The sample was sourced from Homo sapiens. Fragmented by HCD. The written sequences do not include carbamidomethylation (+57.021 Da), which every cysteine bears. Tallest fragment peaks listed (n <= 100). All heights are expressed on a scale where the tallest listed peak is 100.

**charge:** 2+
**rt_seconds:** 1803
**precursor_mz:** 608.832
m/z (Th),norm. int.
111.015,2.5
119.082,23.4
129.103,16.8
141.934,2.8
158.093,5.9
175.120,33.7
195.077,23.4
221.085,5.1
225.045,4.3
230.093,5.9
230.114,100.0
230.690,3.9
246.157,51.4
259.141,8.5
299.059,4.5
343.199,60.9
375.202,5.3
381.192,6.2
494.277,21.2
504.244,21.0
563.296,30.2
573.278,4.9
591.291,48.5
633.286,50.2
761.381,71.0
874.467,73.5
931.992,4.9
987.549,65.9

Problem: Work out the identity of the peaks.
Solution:
230.11  b_2
874.47  y_7
761.38  y_6
987.55  y_8
343.20  b_3
246.16  y_2
633.29  y_5
175.12  y_1
494.28  y_8^2+
504.24  y_4
381.19  y_6^2+
158.09  y_1-NH3
375.20  y_3

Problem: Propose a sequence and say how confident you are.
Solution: TQLLKEEEAR (prob. 99%)

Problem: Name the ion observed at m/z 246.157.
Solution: m/z 246.157: y_2, the last 2 residues (AR), charge 1+.

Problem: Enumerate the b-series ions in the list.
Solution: b2 and b3.

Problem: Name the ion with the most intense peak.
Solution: m/z: 230.114 | Ion: b_2 | Description: the first 2 residues (TQ), charge 1+